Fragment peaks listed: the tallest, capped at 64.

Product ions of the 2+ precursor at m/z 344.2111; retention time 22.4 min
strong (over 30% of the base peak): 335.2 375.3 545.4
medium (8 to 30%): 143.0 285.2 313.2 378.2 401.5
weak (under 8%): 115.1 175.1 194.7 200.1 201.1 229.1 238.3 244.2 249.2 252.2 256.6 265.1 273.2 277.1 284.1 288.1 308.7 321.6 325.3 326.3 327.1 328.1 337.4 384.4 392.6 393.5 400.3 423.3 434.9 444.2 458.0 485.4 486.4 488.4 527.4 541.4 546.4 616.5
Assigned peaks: {"375.3": "y3", "488.4": "y4", "200.1": "b3", "313.2": "b4", "285.2": "a4", "485.4": "a6", "335.2": "precursor-H2O++"}
Suggested sequence: GAALISR
How sure: very low, 35%
Other candidates: none in contention

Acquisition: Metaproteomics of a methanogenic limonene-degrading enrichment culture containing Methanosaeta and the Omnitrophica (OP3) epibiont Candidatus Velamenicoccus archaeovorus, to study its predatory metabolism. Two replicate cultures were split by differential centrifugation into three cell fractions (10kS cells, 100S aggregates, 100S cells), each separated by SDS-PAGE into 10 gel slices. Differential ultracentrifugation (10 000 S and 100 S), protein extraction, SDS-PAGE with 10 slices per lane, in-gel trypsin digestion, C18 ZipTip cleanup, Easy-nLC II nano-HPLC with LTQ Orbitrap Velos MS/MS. Conditions of this sample: run type: fraction series; organism: Methanosaeta and Candidatus Velamenicoccus archaeovorus (enrichment culture); material: cells; medium: methanogenic medium with limonene as carbon source; extract: 10 000 S pellet (10kS cells); fraction: gel slice 01. enzyme=trypsin. How were the spectra acquired? On LTQ Orbitrap Velos, using CID. The fragment scans are low resolution (about ±0.5 m/z).